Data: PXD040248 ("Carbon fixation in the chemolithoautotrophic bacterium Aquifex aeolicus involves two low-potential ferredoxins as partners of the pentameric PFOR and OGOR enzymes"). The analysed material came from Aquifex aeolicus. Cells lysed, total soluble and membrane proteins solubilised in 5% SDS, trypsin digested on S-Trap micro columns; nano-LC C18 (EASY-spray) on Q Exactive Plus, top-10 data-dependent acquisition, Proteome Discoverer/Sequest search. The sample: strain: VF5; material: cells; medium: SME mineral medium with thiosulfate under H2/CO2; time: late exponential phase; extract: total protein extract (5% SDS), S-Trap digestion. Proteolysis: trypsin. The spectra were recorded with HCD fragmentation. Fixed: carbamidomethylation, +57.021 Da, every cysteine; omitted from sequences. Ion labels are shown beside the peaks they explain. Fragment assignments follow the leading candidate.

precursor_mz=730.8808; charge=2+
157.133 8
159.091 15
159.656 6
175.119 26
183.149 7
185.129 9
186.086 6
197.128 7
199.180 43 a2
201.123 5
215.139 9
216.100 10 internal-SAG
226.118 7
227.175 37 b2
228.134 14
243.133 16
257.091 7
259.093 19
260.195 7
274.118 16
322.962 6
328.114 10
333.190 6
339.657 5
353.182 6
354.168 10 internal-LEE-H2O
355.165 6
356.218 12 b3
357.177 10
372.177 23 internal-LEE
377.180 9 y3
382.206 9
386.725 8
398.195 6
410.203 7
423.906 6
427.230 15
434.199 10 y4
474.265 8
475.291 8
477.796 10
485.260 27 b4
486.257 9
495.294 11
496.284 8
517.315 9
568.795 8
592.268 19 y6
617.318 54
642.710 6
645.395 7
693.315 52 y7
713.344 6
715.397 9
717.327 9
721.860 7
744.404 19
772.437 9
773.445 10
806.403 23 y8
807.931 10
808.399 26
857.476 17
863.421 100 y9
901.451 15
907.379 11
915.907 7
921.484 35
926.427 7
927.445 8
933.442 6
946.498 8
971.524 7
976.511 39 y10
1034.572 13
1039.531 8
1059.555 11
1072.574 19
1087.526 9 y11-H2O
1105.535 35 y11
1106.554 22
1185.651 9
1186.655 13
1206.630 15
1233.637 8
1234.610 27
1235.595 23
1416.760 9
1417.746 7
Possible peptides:
#1 LLEELGITSAGSRD	99%
Modified residues: none | Formula: C61H105N17O24 | Theoretical neutral mass: 1459.7518 Da | Precursor error: -3.3 ppm | Explained intensity: 35% | Cleavages seen: 9 of 13 | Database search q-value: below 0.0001 | From protein: Uncharacterized protein (aq_1740, O67626) | Residues: 159-172 | Measured neutral mass: 1459.747 Da | Stretches of unproven order: S9-A10, S12-D14